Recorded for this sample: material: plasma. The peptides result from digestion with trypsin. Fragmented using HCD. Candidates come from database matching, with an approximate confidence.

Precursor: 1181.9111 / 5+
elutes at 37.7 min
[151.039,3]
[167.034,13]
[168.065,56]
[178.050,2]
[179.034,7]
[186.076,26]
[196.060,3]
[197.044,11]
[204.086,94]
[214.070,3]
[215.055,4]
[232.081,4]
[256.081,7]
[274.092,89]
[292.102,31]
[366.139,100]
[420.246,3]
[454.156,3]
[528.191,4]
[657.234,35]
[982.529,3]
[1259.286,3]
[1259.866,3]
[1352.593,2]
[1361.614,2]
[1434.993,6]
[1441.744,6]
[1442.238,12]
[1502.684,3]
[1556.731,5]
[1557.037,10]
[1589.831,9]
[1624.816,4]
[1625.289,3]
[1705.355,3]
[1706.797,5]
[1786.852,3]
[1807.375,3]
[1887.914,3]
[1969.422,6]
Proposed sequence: no reliable match
Measured neutral mass: 5904.519 Da